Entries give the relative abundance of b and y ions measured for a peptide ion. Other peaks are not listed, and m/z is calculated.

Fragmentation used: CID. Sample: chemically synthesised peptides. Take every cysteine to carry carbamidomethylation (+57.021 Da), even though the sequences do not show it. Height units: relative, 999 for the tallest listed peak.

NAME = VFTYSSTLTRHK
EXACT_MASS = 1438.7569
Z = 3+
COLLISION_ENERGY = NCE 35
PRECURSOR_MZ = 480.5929
         M/Z    Intensity   Annotation
     142.589            1      y(2)^2+
     147.113            4         y(1)
     247.144          114         b(2)
     271.164            2      y(4)^2+
     284.172            4         y(2)
     327.706            3      y(5)^2+
     348.192           18         b(3)
     378.230            4      y(6)^2+
     421.746           11      y(7)^2+
     465.262           31      y(8)^2+
     511.255            5         b(4)
     541.320            8         y(4)
     546.793           53      y(9)^2+
     578.803            3     b(10)^2+
     597.317          999     y(10)^2+
     598.287           99         b(5)
     647.333           26     b(11)^2+
     654.405            1         y(5)
     670.852          146     y(11)^2+
     685.319            2         b(6)
     755.452            1         y(6)
     786.367            2         b(7)
     842.484            1         y(7)
    1156.600            1        b(10)

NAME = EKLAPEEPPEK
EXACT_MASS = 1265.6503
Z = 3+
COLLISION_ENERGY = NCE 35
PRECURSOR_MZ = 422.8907
         M/Z    Intensity   Annotation
     129.576           31      b(2)^2+
     138.581            2      y(2)^2+
     147.113           40         y(1)
     186.118           10      b(3)^2+
     187.108            5      y(3)^2+
     221.637            3      b(4)^2+
     235.634          619      y(4)^2+
     258.145           11         b(2)
     270.163           10      b(5)^2+
     276.155           21         y(2)
     300.155           99      y(5)^2+
     334.684           26      b(6)^2+
     364.677            5      y(6)^2+
     371.229           16         b(3)
     373.208           92         y(3)
     399.206          119      b(7)^2+
     413.203          673      y(7)^2+
     442.266           43         b(4)
     447.732           13      b(8)^2+
     448.722           18      y(8)^2+
     470.261          999         y(4)
     496.258           12      b(9)^2+
     505.264           20      y(9)^2+
     539.319            9         b(5)
     560.780           54     b(10)^2+
     569.311           30     y(10)^2+
     599.304          385         y(5)
     668.361           13         b(6)
     728.346           61         y(6)
     797.404           21         b(7)
     825.399            8         y(7)
     894.457            1         b(8)
     896.436            1         y(8)

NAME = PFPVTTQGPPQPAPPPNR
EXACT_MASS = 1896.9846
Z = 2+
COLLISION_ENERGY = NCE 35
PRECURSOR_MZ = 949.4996
         M/Z    Intensity   Annotation
     342.181           13         b(3)
     386.215           25         y(3)
     441.250           42         b(4)
     483.267           89         y(4)
     487.264            2      y(9)^2+
     535.791           14     y(10)^2+
     542.297           31         b(5)
     564.301           11     y(11)^2+
     580.320          996         y(5)
     628.331            8     y(12)^2+
     643.345           28         b(6)
     651.357           31         y(6)
     678.855           11     y(13)^2+
     729.378           35     y(14)^2+
     748.410          428         y(7)
     771.404          152         b(7)
     778.913            2     y(15)^2+
     827.439          999     y(16)^2+
     828.425          164         b(8)
     876.469           26         y(8)
     900.973           64     y(17)^2+
     925.478           12         b(9)
     973.521           62         y(9)
    1022.531           16        b(10)
    1070.574          726        y(10)
    1127.596          684        y(11)
    1150.589          235        b(11)
    1247.642           13        b(12)
    1255.654          177        y(12)
    1318.679          754        b(13)
    1356.702          153        y(13)
    1415.732           58        b(14)
    1457.750          203        y(14)
    1512.785           13        b(15)
    1556.818            9        y(15)
    1609.837            9        b(16)
    1653.871           41        y(16)
    1723.880           47        b(17)

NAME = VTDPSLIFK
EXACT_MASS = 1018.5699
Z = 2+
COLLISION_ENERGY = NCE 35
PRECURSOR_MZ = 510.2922
         M/Z    Intensity   Annotation
     147.113            2         y(1)
     201.123          216         b(2)
     260.678            1      y(4)^2+
     294.181           40         y(2)
     304.194            1      y(5)^2+
     316.150          102         b(3)
     352.721           17      y(6)^2+
     407.265           15         y(3)
     410.234           67      y(7)^2+
     413.203            4         b(4)
     460.758           23      y(8)^2+
     500.235            3         b(5)
     520.349            3         y(4)
     607.381           14         y(5)
     613.319           12         b(6)
     704.434          503         y(6)
     726.403           45         b(7)
     819.461          999         y(7)
     873.472           24         b(8)
     920.509          136         y(8)

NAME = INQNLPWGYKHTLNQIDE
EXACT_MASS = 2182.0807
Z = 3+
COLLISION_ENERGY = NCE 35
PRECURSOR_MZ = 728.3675
         M/Z    Intensity   Annotation
     228.134           53         b(2)
     263.087          122         y(2)
     356.193           49         b(3)
     376.171           16         y(3)
     470.236           48         b(4)
     485.235           16      y(8)^2+
     504.230           53         y(4)
     549.283           60      y(9)^2+
     583.320          100         b(5)
     607.819           40     b(10)^2+
     618.273           73         y(5)
     659.325           62     y(11)^2+
     676.349           76     b(11)^2+
     680.373           47         b(6)
     731.357            9         y(6)
     752.365           61     y(12)^2+
     783.415          128     b(13)^2+
     800.891          715     y(13)^2+
     832.405          122         y(7)
     840.436           57     b(14)^2+
     857.433          270     y(14)^2+
     866.452           34         b(7)
     904.466          352     b(15)^2+
     914.455          698     y(15)^2+
     923.473           33         b(8)
     961.008          999     b(16)^2+
     978.484          809     y(16)^2+
    1018.521          570     b(17)^2+
    1035.506          485     y(17)^2+
    1086.537            9         b(9)
    1097.559           19         y(9)
    1260.622            6        y(10)
    1317.643            8        y(11)
    1452.738            1        b(12)
    1565.822            7        b(13)
    1600.775            7        y(13)

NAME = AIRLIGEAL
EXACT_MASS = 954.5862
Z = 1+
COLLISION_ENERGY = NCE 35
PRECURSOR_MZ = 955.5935
         M/Z    Intensity   Annotation
     332.182            1         y(3)
     341.230          129         b(3)
     389.203            5         y(4)
     454.314           57         b(4)
     502.287           30         y(5)
     567.398           70         b(5)
     615.371           22         y(6)
     624.419          139         b(6)
     753.462          999         b(7)
     771.472          115         y(7)
     824.499          300         b(8)
     884.556           21         y(8)

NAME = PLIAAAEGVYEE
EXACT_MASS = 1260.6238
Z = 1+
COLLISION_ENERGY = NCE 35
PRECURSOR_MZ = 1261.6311
         M/Z    Intensity   Annotation
     395.265           47         b(4)
     440.166           19         y(3)
     466.302           76         b(5)
     537.340          150         b(6)
     539.235           17         y(4)
     596.256           11         y(5)
     666.382          310         b(7)
     723.404          468         b(8)
     725.299           56         y(6)
     796.336           95         y(7)
     822.472          999         b(9)
     867.373           62         y(8)
     938.410           58         y(9)
     985.535          626        b(10)
    1051.494           28        y(10)
    1114.578          755        b(11)
    1164.578            2        y(11)

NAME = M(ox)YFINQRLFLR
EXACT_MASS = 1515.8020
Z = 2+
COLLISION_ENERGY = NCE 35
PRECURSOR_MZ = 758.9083
         M/Z    Intensity   Annotation
     288.203          166         y(2)
     311.106          330         b(2)
     435.271          390         y(3)
     458.174          503         b(3)
     485.234          276      b(7)^2+
     530.325          343      y(8)^2+
     548.355          542         y(4)
     571.258          288         b(4)
     603.859          415      y(9)^2+
     615.310          501      b(9)^2+
     685.301          999         b(5)
     685.391          999     y(10)^2+
     704.457          864         y(5)
     813.360          264         b(6)
     832.515          211         y(6)
     946.558          202         y(7)
     969.461          390         b(7)
    1059.642           92         y(8)
    1082.545          222         b(8)
    1206.711           45         y(9)
    1229.614          141         b(9)
    1342.698          753        b(10)
    1369.774          135        y(10)

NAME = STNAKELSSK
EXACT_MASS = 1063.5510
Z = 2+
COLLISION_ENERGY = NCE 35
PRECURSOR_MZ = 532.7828
         M/Z    Intensity   Annotation
     189.087           94         b(2)
     234.145          161         y(2)
     282.155           10      y(5)^2+
     303.130          121         b(3)
     316.156            6      b(6)^2+
     321.177          292         y(3)
     346.203           86      y(6)^2+
     374.167          257         b(4)
     381.721          112      y(7)^2+
     416.214           85      b(8)^2+
     434.261          434         y(4)
     438.743          999      y(8)^2+
     459.730           61      b(9)^2+
     489.267          461      y(9)^2+
     502.262          216         b(5)
     563.304          478         y(5)
     631.305          250         b(6)
     691.398          634         y(6)
     744.389          256         b(7)
     762.436          481         y(7)
     831.421          126         b(8)
     876.479          480         y(8)
     918.453          153         b(9)
     977.526           12         y(9)

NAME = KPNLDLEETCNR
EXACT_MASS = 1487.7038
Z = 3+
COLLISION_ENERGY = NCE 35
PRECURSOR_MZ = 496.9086
         M/Z    Intensity   Annotation
     145.085            1      y(2)^2+
     175.119          196         y(1)
     225.100           73      y(3)^2+
     226.155           91         b(2)
     227.145          102      b(4)^2+
     275.624          218      y(4)^2+
     284.658           48      b(5)^2+
     289.162          263         y(2)
     340.145          411      y(5)^2+
     340.198          411         b(3)
     341.200          183      b(6)^2+
     404.666          174      y(6)^2+
     405.721          665      b(7)^2+
     449.193          650         y(3)
     453.282          278         b(4)
     461.208          331      y(7)^2+
     470.243          999      b(8)^2+
     518.722           80      y(8)^2+
     520.767          591      b(9)^2+
     550.240          653         y(4)
     568.309          369         b(5)
     575.264          125      y(9)^2+
     600.782          185     b(10)^2+
     632.285          125     y(10)^2+
     657.803          160     b(11)^2+
     679.283          703         y(5)
     680.812          300     y(11)^2+
     681.393          619         b(6)
     808.325           45         y(6)
     810.436          391         b(7)
     921.409           12         y(7)
     939.478           79         b(8)
    1036.436            7         y(8)
    1040.526           13         b(9)
    1149.521            1         y(9)

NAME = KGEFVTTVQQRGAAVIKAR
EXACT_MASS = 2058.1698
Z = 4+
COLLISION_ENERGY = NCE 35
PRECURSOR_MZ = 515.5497
         M/Z    Intensity   Annotation
     158.087           15      b(3)^2+
     163.117            2      y(4)^3+
     175.119          156         y(1)
     186.124           27         b(2)
     196.139            9      y(5)^3+
     219.818            8      y(6)^3+
     243.497           33      y(7)^3+
     244.171           95      y(4)^2+
     246.156          176         y(2)
     281.155           32      b(5)^2+
     293.705           76      y(5)^2+
     314.538           40      y(9)^3+
     315.166           47         b(3)
     329.224          112      y(6)^2+
     331.679           62      b(6)^2+
     357.224           39     y(10)^3+
     364.742          109      y(7)^2+
     374.251          377         y(3)
     382.203           94      b(7)^2+
     393.253           44      y(8)^2+
     399.911          140     y(11)^3+
     432.933          250     y(12)^3+
     444.574          132     b(12)^3+
     462.235          168         b(4)
     466.616          281     y(13)^3+
     468.253           65     b(13)^3+
     471.304          257      y(9)^2+
     487.335          538         y(4)
     491.932          127     b(14)^3+
     500.299          601     y(14)^3+
     533.321           95     y(15)^3+
     535.333          285     y(10)^2+
     561.303          571         b(5)
     562.649          133     b(16)^3+
     582.344          320     y(16)^3+
     586.404          140         y(5)
     599.362          999     y(11)^2+
     605.348           77     b(17)^3+
     625.358           89     y(17)^3+
     629.027          117     b(18)^3+
     644.366          794     y(18)^3+
     648.897          312     y(12)^2+
     657.441          123         y(6)
     662.351          131         b(6)
     666.357           61     b(12)^2+
     699.420          760     y(13)^2+
     701.875          104     b(13)^2+
     728.478          148         y(7)
     737.394          520     b(14)^2+
     749.944          925     y(14)^2+
     763.398          143         b(7)
     785.499           89         y(8)
     786.928          303     b(15)^2+
     799.478          251     y(15)^2+
     843.470           63     b(16)^2+
     862.467           31         b(8)
     873.013          157     y(16)^2+
     941.600            5         y(9)
     990.525            3         b(9)

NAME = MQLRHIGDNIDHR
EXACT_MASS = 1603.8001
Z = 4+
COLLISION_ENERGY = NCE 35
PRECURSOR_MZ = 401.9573
         M/Z    Intensity   Annotation
     143.073            9      y(3)^3+
     156.593          102      y(2)^2+
     175.119           74         y(1)
     214.106           39      y(3)^2+
     222.788            3      b(5)^3+
     257.124            5      y(6)^3+
     260.106           67         b(2)
     260.483           67      b(6)^3+
     265.149           11      b(4)^2+
     270.648           31      y(4)^2+
     276.132            9      y(7)^3+
     279.490            6      b(7)^3+
     312.178          467         y(2)
     313.826           59      y(8)^3+
     327.670           73      y(5)^2+
     333.679          117      b(5)^2+
     355.847           32      b(9)^3+
     359.513           38      y(9)^3+
     373.190           42         b(3)
     385.183          120      y(6)^2+
     390.221          321      b(6)^2+
     393.541          272     b(10)^3+
     413.694          105      y(7)^2+
     418.732           21      b(7)^2+
     427.205          328         y(3)
     431.884           24     b(11)^3+
     449.241          401     y(11)^3+
     470.236          125      y(8)^2+
     476.245          132      b(8)^2+
     477.570           74     b(12)^3+
     491.927          138     y(12)^3+
     529.292           40         b(4)
     533.267          999      b(9)^2+
     538.765           26      y(9)^2+
     540.289           20         y(4)
     589.809          116     b(10)^2+
     647.322          127     b(11)^2+
     654.332           17         y(5)
     666.350           72         b(5)
     673.358            2     y(11)^2+
     715.852            1     b(12)^2+
     737.387            2     y(12)^2+
     769.359            6         y(6)
     779.435            6         b(6)
     826.380           14         y(7)
     836.456            1         b(7)
     939.464            1         y(8)
     951.483            1         b(8)
    1065.526            1         b(9)

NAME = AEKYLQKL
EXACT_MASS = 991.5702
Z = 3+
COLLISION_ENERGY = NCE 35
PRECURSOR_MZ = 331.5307
         M/Z    Intensity   Annotation
     130.602            5      y(2)^2+
     132.102           18         y(1)
     165.095            1      b(3)^2+
     194.631            5      y(3)^2+
     201.087          125         b(2)
     246.626            5      b(4)^2+
     251.173           22      y(4)^2+
     260.197           32         y(2)
     303.168           26      b(5)^2+
     329.182            1         b(3)
     332.705            1      y(5)^2+
     367.198            5      b(6)^2+
     388.255          213         y(3)
     396.753          999      y(6)^2+
     431.245           10      b(7)^2+
     461.274          797      y(7)^2+
     492.245           26         b(4)
     501.340           30         y(4)
     605.329            6         b(5)
     664.403           31         y(5)
     733.388            3         b(6)
     792.498            1         y(6)

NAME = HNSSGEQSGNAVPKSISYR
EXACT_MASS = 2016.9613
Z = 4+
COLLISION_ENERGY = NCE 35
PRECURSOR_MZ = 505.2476
         M/Z    Intensity   Annotation
     170.074           22      b(3)^2+
     175.119           15         y(1)
     213.111           10      y(3)^2+
     242.101            9      b(5)^2+
     251.813           16      y(6)^3+
     252.109           16         b(2)
     284.164           12      y(7)^3+
     306.622          183      b(6)^2+
     313.169           11      y(5)^2+
     317.187            8      y(8)^3+
     338.182           13         y(2)
     339.141           16         b(3)
     370.652          168      b(7)^2+
     377.216           12      y(6)^2+
     378.880           65     y(10)^3+
     397.888           31     y(11)^3+
     414.168          216      b(8)^2+
     425.214          101         y(3)
     426.173          191         b(4)
     426.898          172     y(12)^3+
     465.220           55     b(14)^3+
     469.584          331     y(13)^3+
     475.277           94      y(8)^2+
     483.195          199         b(5)
     494.231           81     b(15)^3+
     499.700           83     b(10)^2+
     510.795           31      y(9)^2+
     512.599            9     y(14)^3+
     531.606           12     y(15)^3+
     531.925           18     b(16)^3+
     535.218           41     b(11)^2+
     538.298           13         y(4)
     567.817          113     y(10)^2+
     584.753           21     b(12)^2+
     589.627           14     y(17)^3+
     596.328          423     y(11)^2+
     612.237          316         b(6)
     615.290           22     b(18)^3+
     625.330           29         y(5)
     627.641           17     y(18)^3+
     633.279           41     b(13)^2+
     639.844          999     y(12)^2+
     697.326           18     b(14)^2+
     703.873          148     y(13)^2+
     740.296           54         b(7)
     753.425            4         y(6)
     768.394            9     y(14)^2+
     797.384           14     b(16)^2+
     827.328            6         b(8)
     840.421            2     y(16)^2+
     850.478           11         y(7)
     883.937            4     y(17)^2+
     884.349            2         b(9)
     922.432            2     b(18)^2+
     949.547            1         y(8)
     998.392            1        b(10)
    1134.627            1        y(10)
    1168.498            1        b(12)